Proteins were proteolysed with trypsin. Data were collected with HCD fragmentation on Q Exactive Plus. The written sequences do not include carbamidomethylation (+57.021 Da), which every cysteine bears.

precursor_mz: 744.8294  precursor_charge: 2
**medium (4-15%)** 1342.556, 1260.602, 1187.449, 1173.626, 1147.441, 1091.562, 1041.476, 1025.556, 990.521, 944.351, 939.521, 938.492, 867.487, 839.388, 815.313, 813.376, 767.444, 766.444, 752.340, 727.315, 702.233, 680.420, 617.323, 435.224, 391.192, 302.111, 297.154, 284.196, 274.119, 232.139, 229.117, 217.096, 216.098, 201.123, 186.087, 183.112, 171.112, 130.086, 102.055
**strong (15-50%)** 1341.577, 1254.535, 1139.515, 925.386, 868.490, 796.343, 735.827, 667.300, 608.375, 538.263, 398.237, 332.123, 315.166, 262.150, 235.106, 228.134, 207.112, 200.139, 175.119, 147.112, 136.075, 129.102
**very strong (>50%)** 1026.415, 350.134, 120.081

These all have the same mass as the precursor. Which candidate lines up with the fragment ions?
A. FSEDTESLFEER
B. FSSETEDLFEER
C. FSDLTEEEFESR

Best fit: C
The counts of b and y ions that match are 4 for A, 4 for B and 12 for C.

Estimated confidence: 99%
Labelled peaks:
* 120.08 = immonium F
* 350.13 = b3
* 925.39 = y7
* 796.34 = y6
* 207.11 = a2
* 332.12 = b3-H2O
* 1254.54 = y10
* 667.30 = y5
* 538.26 = y4
* 1341.58 = y11
* 235.11 = b2
* 1139.52 = y9
* 262.15 = y2
* 735.83 = prec-H2O(2+)
* 175.12 = y1
* 201.12 = internal DL-CO
* 391.19 = y3
* 229.12 = internal DL
* 102.06 = immonium E
* 217.10 = b2-H2O
Probably mixed in: INSFSATSAPLPGPK, charge 2, m/z 743.90; its peaks: y1 147.11, b2 228.13, b3 315.17, y4 398.24, y6 608.38, y8 766.44, y9 867.49, y11 1025.56